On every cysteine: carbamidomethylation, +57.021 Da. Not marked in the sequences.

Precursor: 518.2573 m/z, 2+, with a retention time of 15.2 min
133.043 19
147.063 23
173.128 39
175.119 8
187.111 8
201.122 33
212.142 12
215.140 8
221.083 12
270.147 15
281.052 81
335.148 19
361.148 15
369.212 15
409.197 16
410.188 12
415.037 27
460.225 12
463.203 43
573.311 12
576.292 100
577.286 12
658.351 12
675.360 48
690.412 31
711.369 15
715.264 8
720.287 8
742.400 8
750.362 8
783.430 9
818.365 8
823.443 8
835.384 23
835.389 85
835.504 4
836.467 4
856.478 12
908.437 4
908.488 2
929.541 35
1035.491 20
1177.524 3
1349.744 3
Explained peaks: y1 +R = 175.119, y2 +C = 335.148, y3 +Q = 463.203, y4 +L = 576.292, y5 +V = 675.360, y6 +C = 835.389, b2 +SL = 201.122, b3 +C = 361.148, b4 +V = 460.225, b5 +L = 573.311, y6-NH3 = 818.365, a2 = 173.128, imm. C(cam) = 133.043
Peptide call: SLCVLQCR
Posterior probability: 0.99
Mods: only the fixed ones; Chemical formula: C41H74N14O13S2; Calculated mass: 1034.5001 Da; Bonds covered: 6 of 7; Observed mass: 1034.500 Da; Stretches of unproven order: S1-L2

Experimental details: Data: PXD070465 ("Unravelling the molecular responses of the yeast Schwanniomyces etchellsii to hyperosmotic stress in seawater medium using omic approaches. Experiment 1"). Sample details: organism: Schwanniomyces etchellsii; strain: CECT 11406; material: yeast cells. Proteins were subjected to digestion with trypsin. Measured on TripleTOF 6600+.